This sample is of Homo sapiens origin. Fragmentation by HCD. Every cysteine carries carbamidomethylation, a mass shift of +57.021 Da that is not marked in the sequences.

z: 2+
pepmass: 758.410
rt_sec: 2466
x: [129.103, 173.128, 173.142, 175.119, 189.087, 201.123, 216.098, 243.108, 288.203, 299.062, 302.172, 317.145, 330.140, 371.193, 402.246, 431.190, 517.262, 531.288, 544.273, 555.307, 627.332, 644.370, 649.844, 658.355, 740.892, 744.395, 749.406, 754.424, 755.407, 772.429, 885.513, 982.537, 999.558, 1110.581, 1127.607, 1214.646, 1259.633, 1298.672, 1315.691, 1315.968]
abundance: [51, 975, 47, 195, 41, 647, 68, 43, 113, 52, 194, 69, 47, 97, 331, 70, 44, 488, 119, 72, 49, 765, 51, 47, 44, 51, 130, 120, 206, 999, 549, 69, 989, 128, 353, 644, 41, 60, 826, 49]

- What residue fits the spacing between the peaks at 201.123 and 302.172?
  Difference 101.049, in line with threonine (T) (residue mass 101.048).

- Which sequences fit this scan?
  1. TVTSQNLQLENLR: 0.99

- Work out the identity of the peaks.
  a2 (173.128), y1 (175.119), internal-TS (189.087), b2 (201.123), internal-SQ (216.098), internal-QN (243.108), y2 (288.203), b3 (302.172), internal-TSQ (317.145), internal-SQN (330.140), b4-H2O (371.193), y3 (402.246), internal-TSQN (431.190), b5 (517.262), y4 (531.288), y9-H2O^2 (555.307), y5 (644.370), y11-NH3^2 (649.844), y11^2 (658.355), b7 (744.395), prec-H2O^2 (749.406), y6-H2O (754.424), y6-NH3 (755.407), y6 (772.429), y7 (885.513), y8-NH3 (982.537), y8 (999.558), y9-NH3 (1110.581), y9 (1127.607), y10 (1214.646), y11-NH3 (1298.672), y11 (1315.691)

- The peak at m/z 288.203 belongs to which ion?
  The m/z 288.203 peak is y2, meaning the last 2 residues (LR), charge 1+.